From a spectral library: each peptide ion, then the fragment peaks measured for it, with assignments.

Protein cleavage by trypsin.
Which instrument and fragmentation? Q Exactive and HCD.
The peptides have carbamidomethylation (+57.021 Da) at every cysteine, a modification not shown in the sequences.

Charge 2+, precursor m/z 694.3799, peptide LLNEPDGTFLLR
[120.08,12] [F immonium] [147.01,5] [147.11,6]
[173.13,23] [175.12,8] [y(1)] [178.05,13]
[199.18,33] [a(2)] [201.12,5] [207.18,5]
[210.03,10] [216.10,13] [internal NE-CO] [226.08,12] [internal NE-H2O]
[227.18,24] [b(2)] [228.14,6] [internal LN] [244.09,13] [internal NE]
[260.65,4] [288.20,6] [y(2)] [298.68,5]
[336.38,5] [341.22,16] [b(3)] [393.21,5]
[443.73,5] [459.76,7] [y(8)++] [706.43,25] [y(6)]
[707.42,11] [779.37,6] [821.45,11] [y(7)]
[844.44,7] [878.44,9] [918.50,100] [y(8)]
[1047.54,12] [1091.23,6] [1144.55,8]
[1161.58,28] [y(10)]
ID confidence: 99%